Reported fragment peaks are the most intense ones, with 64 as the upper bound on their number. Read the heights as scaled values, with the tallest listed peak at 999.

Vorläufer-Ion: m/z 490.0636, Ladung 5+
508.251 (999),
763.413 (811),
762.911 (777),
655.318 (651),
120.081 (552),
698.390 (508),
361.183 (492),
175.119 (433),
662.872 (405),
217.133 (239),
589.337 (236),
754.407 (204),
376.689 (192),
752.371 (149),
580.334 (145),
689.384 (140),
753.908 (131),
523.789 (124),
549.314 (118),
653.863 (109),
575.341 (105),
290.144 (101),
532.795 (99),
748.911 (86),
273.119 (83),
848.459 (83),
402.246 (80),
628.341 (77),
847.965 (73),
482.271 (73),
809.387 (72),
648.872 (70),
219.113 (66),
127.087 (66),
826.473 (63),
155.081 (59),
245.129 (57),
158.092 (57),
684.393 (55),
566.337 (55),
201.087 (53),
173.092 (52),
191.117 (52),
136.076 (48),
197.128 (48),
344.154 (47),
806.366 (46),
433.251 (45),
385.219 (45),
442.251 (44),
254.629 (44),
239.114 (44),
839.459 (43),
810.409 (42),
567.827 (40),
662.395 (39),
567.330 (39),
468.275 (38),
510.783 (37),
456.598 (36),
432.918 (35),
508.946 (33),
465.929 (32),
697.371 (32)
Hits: {"LRDKDVVHTLFAEIGPFFADR": 0.99}
Modified residues: none | Explained intensity: 89% | Cleavages seen: 16 of 20 | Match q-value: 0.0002 | From protein: Large ribosomal subunit protein bL17 (rplQ, P9WHD3) | Location: 70-90 | Protein's organism: Mycobacterium tuberculosis | Stretches of unproven order: L1-D3, K4-D5
Explained peaks:
ion	m/z
y1	175.119
y2	290.144
y3	361.183
y4	508.251
y4++	254.629
y5	655.318
y6	752.371
y6++	376.689
y7	809.387
b3	385.219
b5	628.341
b7	826.473
b8++	482.271
b9++	532.795
b10++	589.337
b11++	662.872
b11+++	442.251
b12++	698.390
b12+++	465.929
b13++	762.911
b13+++	508.946
b15++	847.965
y1-NH3	158.092
y2-NH3	273.119
y3-NH3	344.154
b2-NH3++	127.087
b9-H2O++	523.789
b10-H2O++	580.334
b11-H2O++	653.863
b12-H2O++	689.384
b13-H2O++	753.908
int. GP	155.081
int. AE-CO	173.092
int. FA-CO	191.117
int. AE	201.087
int. PF-CO	217.133
int. FA	219.113
int. HT	239.114
int. PF	245.129
int. TLFA	433.251
imm(F)	120.081
b13-H2O++ 13C	754.407
b13++ 13C	763.413
b15++ 13C	848.459

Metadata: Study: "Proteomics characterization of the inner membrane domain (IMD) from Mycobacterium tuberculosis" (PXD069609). The biological source of the sample is Mycobacterium tuberculosis TBR27. Conditions of this sample: material: inner membrane domain fraction; medium: Middlebrook 7H9 with OADC. Cleaved with trypsin. What were the spectra measured on? Q Exactive.